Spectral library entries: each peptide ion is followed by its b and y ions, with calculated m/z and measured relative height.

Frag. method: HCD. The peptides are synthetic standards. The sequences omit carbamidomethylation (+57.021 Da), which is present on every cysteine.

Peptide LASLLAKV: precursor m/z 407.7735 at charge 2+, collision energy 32
productMz = 118.086, i = 8, annotation = y1; productMz = 185.128, i = 86, annotation = b2; productMz = 246.181, i = 100, annotation = y2; productMz = 272.160, i = 40, annotation = b3; productMz = 272.197, i = 2, annotation = y5²⁺;
productMz = 317.218, i = 69, annotation = y3; productMz = 349.234, i = 1, annotation = b7²⁺; productMz = 385.245, i = 52, annotation = b4; productMz = 430.302, i = 54, annotation = y4; productMz = 498.329, i = 1, annotation = b5;
productMz = 543.386, i = 16, annotation = y5; productMz = 630.419, i = 69, annotation = y6; productMz = 701.456, i = 42, annotation = y7

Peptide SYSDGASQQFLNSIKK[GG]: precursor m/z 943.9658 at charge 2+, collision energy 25
productMz = 251.103, i = 31, annotation = b2; productMz = 261.156, i = 60, annotation = y1; productMz = 338.135, i = 12, annotation = b3; productMz = 389.251, i = 100, annotation = y2; productMz = 453.162, i = 12, annotation = b4;
productMz = 502.335, i = 22, annotation = y3; productMz = 510.183, i = 6, annotation = b5; productMz = 581.220, i = 25, annotation = b6; productMz = 589.367, i = 52, annotation = y4; productMz = 653.859, i = 9, annotation = y10²⁺;
productMz = 668.252, i = 9, annotation = b7; productMz = 689.378, i = 7, annotation = y11²⁺; productMz = 703.410, i = 79, annotation = y5; productMz = 717.889, i = 29, annotation = y12²⁺; productMz = 775.402, i = 36, annotation = y13²⁺;
productMz = 796.311, i = 9, annotation = b8; productMz = 816.494, i = 47, annotation = y6; productMz = 818.918, i = 88, annotation = y14²⁺; productMz = 900.450, i = 10, annotation = y15²⁺; productMz = 924.369, i = 21, annotation = b9;
productMz = 963.562, i = 66, annotation = y7; productMz = 1071.438, i = 23, annotation = b10; productMz = 1091.621, i = 53, annotation = y8; productMz = 1184.522, i = 16, annotation = b11; productMz = 1219.679, i = 36, annotation = y9;
productMz = 1298.565, i = 12, annotation = b12; productMz = 1306.711, i = 90, annotation = y10; productMz = 1377.749, i = 11, annotation = y11; productMz = 1385.597, i = 7, annotation = b13; productMz = 1434.770, i = 23, annotation = y12;
productMz = 1498.681, i = 8, annotation = b14; productMz = 1549.797, i = 11, annotation = y13; productMz = 1636.829, i = 15, annotation = y14

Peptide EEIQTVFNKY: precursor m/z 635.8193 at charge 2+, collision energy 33
productMz = 182.081, i = 18, annotation = y1; productMz = 259.092, i = 100, annotation = b2; productMz = 310.176, i = 54, annotation = y2; productMz = 372.177, i = 8, annotation = b3; productMz = 424.219, i = 35, annotation = y3;
productMz = 500.235, i = 5, annotation = b4; productMz = 545.282, i = 3, annotation = b9²⁺; productMz = 571.287, i = 63, annotation = y4; productMz = 601.283, i = 5, annotation = b5; productMz = 670.356, i = 28, annotation = y5;
productMz = 771.404, i = 54, annotation = y6; productMz = 847.420, i = 5, annotation = b7; productMz = 899.462, i = 29, annotation = y7; productMz = 1012.546, i = 19, annotation = y8

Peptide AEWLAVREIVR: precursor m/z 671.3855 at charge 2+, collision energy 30
productMz = 175.119, i = 40, annotation = y1; productMz = 201.087, i = 6, annotation = b2; productMz = 274.187, i = 3, annotation = y2; productMz = 387.166, i = 21, annotation = b3; productMz = 387.271, i = 12, annotation = y3;
productMz = 421.764, i = 1, annotation = y7²⁺; productMz = 500.250, i = 6, annotation = b4; productMz = 516.314, i = 4, annotation = y4; productMz = 571.346, i = 100, annotation = y9²⁺; productMz = 584.330, i = 1, annotation = b10²⁺;
productMz = 635.867, i = 4, annotation = y10²⁺; productMz = 771.484, i = 1, annotation = y6; productMz = 842.521, i = 3, annotation = y7; productMz = 955.500, i = 9, annotation = b8; productMz = 1068.584, i = 8, annotation = b9;
productMz = 1167.652, i = 29, annotation = b10

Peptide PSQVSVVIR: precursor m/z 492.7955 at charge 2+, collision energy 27
productMz = 175.119, i = 10, annotation = y1; productMz = 185.092, i = 32, annotation = b2; productMz = 288.203, i = 6, annotation = y2; productMz = 313.151, i = 38, annotation = b3; productMz = 387.271, i = 15, annotation = y3;
productMz = 400.753, i = 5, annotation = y7²⁺; productMz = 412.219, i = 21, annotation = b4; productMz = 444.269, i = 4, annotation = y8²⁺; productMz = 486.340, i = 14, annotation = y4; productMz = 499.251, i = 4, annotation = b5;
productMz = 573.372, i = 100, annotation = y5; productMz = 598.320, i = 2, annotation = b6; productMz = 672.440, i = 76, annotation = y6; productMz = 697.388, i = 2, annotation = b7; productMz = 800.499, i = 69, annotation = y7;
productMz = 810.472, i = 1, annotation = b8; productMz = 887.531, i = 94, annotation = y8

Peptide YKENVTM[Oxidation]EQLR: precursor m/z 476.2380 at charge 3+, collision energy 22
productMz = 175.119, i = 12, annotation = y1; productMz = 268.129, i = 1, annotation = b4²⁺; productMz = 273.156, i = 2, annotation = y4²⁺; productMz = 288.203, i = 16, annotation = y2; productMz = 292.166, i = 13, annotation = b2;
productMz = 317.663, i = 8, annotation = b5²⁺; productMz = 346.673, i = 31, annotation = y5²⁺; productMz = 368.187, i = 37, annotation = b6²⁺; productMz = 397.197, i = 71, annotation = y6²⁺; productMz = 416.262, i = 28, annotation = y3;
productMz = 421.208, i = 3, annotation = b3; productMz = 441.705, i = 12, annotation = b7²⁺; productMz = 446.731, i = 7, annotation = y7²⁺; productMz = 503.753, i = 2, annotation = y8²⁺; productMz = 506.226, i = 7, annotation = b8²⁺;
productMz = 535.251, i = 18, annotation = b4; productMz = 545.304, i = 89, annotation = y4; productMz = 568.274, i = 5, annotation = y9²⁺; productMz = 570.255, i = 5, annotation = b9²⁺; productMz = 626.798, i = 2, annotation = b10²⁺;
productMz = 632.322, i = 24, annotation = y10²⁺; productMz = 634.320, i = 44, annotation = b5; productMz = 692.340, i = 100, annotation = y5; productMz = 735.367, i = 12, annotation = b6; productMz = 793.387, i = 30, annotation = y6;
productMz = 882.403, i = 3, annotation = b7; productMz = 1011.445, i = 1, annotation = b8

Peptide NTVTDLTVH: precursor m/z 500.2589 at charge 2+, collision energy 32
productMz = 156.077, i = 100, annotation = y1; productMz = 216.098, i = 43, annotation = b2; productMz = 255.145, i = 31, annotation = y2; productMz = 315.166, i = 6, annotation = b3; productMz = 356.193, i = 20, annotation = y3;
productMz = 469.277, i = 14, annotation = y4; productMz = 584.304, i = 22, annotation = y5; productMz = 685.352, i = 69, annotation = y6; productMz = 784.420, i = 29, annotation = y7; productMz = 885.468, i = 4, annotation = y8

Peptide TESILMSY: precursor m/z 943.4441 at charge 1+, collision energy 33
productMz = 182.081, i = 7, annotation = y1; productMz = 231.098, i = 73, annotation = b2; productMz = 269.113, i = 46, annotation = y2; productMz = 318.130, i = 100, annotation = b3; productMz = 400.154, i = 11, annotation = y3;
productMz = 431.214, i = 55, annotation = b4; productMz = 513.238, i = 5, annotation = y4; productMz = 675.338, i = 3, annotation = b6

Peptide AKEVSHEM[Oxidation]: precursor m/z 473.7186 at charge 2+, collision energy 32
productMz = 166.053, i = 21, annotation = y1; productMz = 200.139, i = 37, annotation = b2; productMz = 295.096, i = 11, annotation = y2; productMz = 329.182, i = 16, annotation = b3; productMz = 432.155, i = 27, annotation = y3;
productMz = 438.200, i = 27, annotation = y7²⁺; productMz = 519.187, i = 41, annotation = y4; productMz = 618.255, i = 28, annotation = y5; productMz = 747.298, i = 100, annotation = y6

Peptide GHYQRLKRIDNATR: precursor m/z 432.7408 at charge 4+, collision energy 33
productMz = 175.119, i = 5, annotation = y1; productMz = 195.088, i = 25, annotation = b2; productMz = 276.167, i = 2, annotation = y2; productMz = 347.204, i = 3, annotation = y3; productMz = 358.151, i = 2, annotation = b3;
productMz = 414.918, i = 2, annotation = y10³⁺; productMz = 423.233, i = 8, annotation = y7²⁺; productMz = 457.604, i = 13, annotation = y11³⁺; productMz = 461.247, i = 13, annotation = y4; productMz = 487.281, i = 2, annotation = y8²⁺;
productMz = 511.958, i = 100, annotation = y12³⁺; productMz = 543.823, i = 3, annotation = y9²⁺; productMz = 557.645, i = 3, annotation = y13³⁺; productMz = 576.274, i = 1, annotation = y5

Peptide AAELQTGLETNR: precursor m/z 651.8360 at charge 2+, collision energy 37
productMz = 143.081, i = 76, annotation = b2; productMz = 175.119, i = 14, annotation = y1; productMz = 272.124, i = 75, annotation = b3; productMz = 289.162, i = 7, annotation = y2; productMz = 385.208, i = 8, annotation = b4;
productMz = 390.210, i = 25, annotation = y3; productMz = 519.252, i = 25, annotation = y4; productMz = 632.336, i = 12, annotation = y5; productMz = 671.336, i = 1, annotation = b7; productMz = 689.358, i = 65, annotation = y6;
productMz = 790.405, i = 100, annotation = y7; productMz = 918.464, i = 59, annotation = y8; productMz = 1014.510, i = 3, annotation = b10; productMz = 1031.548, i = 25, annotation = y9; productMz = 1160.591, i = 8, annotation = y10

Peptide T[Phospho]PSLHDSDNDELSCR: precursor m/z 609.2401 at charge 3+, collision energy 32
productMz = 175.119, i = 8, annotation = y1; productMz = 268.136, i = 9, annotation = y4²⁺; productMz = 335.150, i = 10, annotation = y2; productMz = 422.182, i = 100, annotation = y3; productMz = 535.266, i = 89, annotation = y4;
productMz = 664.308, i = 38, annotation = y5; productMz = 674.265, i = 15, annotation = y11²⁺; productMz = 774.323, i = 6, annotation = y13²⁺; productMz = 779.335, i = 25, annotation = y6; productMz = 822.850, i = 16, annotation = y14²⁺;
productMz = 893.378, i = 9, annotation = y7; productMz = 1210.464, i = 7, annotation = y10